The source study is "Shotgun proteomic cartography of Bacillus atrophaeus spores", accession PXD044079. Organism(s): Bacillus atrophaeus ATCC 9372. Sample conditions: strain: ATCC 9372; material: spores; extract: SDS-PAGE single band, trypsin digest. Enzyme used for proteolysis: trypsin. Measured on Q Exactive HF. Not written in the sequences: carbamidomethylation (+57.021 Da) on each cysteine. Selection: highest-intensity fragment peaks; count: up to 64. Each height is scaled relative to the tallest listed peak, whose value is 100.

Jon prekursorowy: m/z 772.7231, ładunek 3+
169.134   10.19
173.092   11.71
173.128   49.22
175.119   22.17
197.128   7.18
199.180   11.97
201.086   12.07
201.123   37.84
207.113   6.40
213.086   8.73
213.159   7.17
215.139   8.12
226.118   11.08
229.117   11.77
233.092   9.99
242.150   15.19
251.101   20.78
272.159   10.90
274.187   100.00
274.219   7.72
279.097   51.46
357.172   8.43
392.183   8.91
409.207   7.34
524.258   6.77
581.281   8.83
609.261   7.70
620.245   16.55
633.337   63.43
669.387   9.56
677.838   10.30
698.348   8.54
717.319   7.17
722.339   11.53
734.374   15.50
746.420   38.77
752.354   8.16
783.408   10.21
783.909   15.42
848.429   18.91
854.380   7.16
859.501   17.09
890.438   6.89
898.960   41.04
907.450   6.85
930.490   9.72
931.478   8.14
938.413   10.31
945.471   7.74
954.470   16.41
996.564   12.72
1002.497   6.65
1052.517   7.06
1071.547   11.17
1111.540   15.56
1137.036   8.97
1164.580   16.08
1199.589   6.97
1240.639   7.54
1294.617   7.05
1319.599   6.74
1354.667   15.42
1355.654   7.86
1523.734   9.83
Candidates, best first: {"YDLQTEVLNEDHILPFDVR": "99%"}
Modifications: none
Chemical formula: C104H158N26O34
Monoisotopic mass: 2315.1434 Da
Mass error: +1.8 ppm
Explained intensity: 57%
Bonds covered: 14 of 18
Source protein: adenine deaminase (BATR1942_00810, A0ABM5LTD1)
Species: Bacillus atrophaeus
Order taken from the database: Y1-D2, E10-D11, P15-D17
Marked peaks: y2+ (274.187), y5+ (633.337), b2+ (279.097), y15++ (898.960), y6+ (746.420), internal DL-CO (201.123), y1+ (175.119), a2+ (251.101), y14++ (848.429), y7+ (859.501), y16-NH3++ (954.470), y12++ (734.374), y13++ (783.909), y11+ (1354.667), internal LQ (242.150), y8+ (996.564), internal DL (229.117), y11++ (677.838), b3+ (392.183), b8-NH3+ (945.471), y10+ (1240.639), internal VL (213.159), y15-NH3++ (890.438)